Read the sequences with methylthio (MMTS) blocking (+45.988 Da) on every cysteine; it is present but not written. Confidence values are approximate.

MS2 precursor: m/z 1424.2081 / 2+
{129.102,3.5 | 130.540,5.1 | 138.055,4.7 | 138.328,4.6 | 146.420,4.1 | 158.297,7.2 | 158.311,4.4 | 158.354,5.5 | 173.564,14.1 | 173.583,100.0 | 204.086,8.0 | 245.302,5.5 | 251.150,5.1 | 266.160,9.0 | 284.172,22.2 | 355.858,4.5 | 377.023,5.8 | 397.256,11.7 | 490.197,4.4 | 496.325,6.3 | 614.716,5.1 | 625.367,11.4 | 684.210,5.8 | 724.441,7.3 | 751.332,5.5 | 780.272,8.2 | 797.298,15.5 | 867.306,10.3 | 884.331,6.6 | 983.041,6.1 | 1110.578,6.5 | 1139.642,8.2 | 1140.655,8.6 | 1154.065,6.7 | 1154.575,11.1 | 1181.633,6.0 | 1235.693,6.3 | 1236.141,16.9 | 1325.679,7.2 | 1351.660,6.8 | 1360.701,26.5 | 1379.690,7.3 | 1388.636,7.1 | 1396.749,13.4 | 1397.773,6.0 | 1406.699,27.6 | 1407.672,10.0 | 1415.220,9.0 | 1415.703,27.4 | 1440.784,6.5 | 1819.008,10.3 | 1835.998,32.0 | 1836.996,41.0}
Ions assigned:
mz,ion
129.102,y1-H2O
266.160,y2-H2O
284.172,y2
397.256,y3
496.325,y4
625.367,y5
724.441,y6
780.272,b7-NH3
797.298,b7
867.306,b8-NH3
884.331,b8
1139.642,y11
1140.655,y11 isotope
1396.749,y13
1415.703,precursor-NH3^2+
1835.998,y17
1836.996,y17 isotope
First choice: ICDFSNASKPQTIQESTGGIVEVLHK (strong)
Mods: only the fixed ones | Elemental formula: C122H199N33O41S2 | Mass error: +2.6 ppm | Share of listed intensity explained: 39% | Cleavages seen: 10 of 25 | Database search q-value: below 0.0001

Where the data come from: Sample organism: Mus musculus. Experimental condition: material: lacrimal gland; strain: NOR/LtJ (NOD-derived); health: Sjögren's disease model (dry eye); time: 38 weeks of age; extract: urea lysate, S-Trap tryptic digest. enzyme=trypsin. Instrument = Orbitrap Fusion ETD; fragmentation = HCD.